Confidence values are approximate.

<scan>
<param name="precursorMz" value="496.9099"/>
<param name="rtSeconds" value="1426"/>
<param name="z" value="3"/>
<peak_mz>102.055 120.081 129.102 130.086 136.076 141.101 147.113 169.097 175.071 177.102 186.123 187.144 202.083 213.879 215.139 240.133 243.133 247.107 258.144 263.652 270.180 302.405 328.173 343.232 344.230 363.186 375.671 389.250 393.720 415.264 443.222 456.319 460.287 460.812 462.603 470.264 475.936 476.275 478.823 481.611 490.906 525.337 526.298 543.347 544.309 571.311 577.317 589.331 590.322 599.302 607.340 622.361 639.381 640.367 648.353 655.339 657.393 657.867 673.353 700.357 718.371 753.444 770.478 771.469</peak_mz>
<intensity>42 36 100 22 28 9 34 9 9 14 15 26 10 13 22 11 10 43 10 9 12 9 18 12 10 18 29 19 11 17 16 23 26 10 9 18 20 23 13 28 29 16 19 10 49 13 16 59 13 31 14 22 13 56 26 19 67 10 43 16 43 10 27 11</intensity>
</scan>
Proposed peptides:
1. QYGFC(cam)K(cam)ATLSEK [0.70]
Peak assignments: {"147.113": "y1", "363.186": "y3", "476.275": "y4", "577.317": "y5", "648.353": "y6", "599.302": "y10 2+", "129.102": "y1-H2O", "130.086": "y1-NH3", "258.144": "y2-H2O", "490.906": "p-H2O 3+", "102.055": "imm. E", "120.081": "imm. F", "136.076": "imm. Y"}

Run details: The sample was obtained from Homo sapiens. Hyaluronidase treatment, MARS Hu7 depletion, reduction/alkylation, ethanol precipitation, trypsin digestion, 30 kDa filter and C18 cleanup, iRT spike-in; EASY-nLC 1000 nano C18 125 min gradient on Q Exactive HF-X, DIA and DDA. Experimental condition: material: synovial fluid; clinical group: knee osteoarthritis. Proteolysis: trypsin. Acquisition details: instrument Q Exactive HF-X, fragmentation HCD.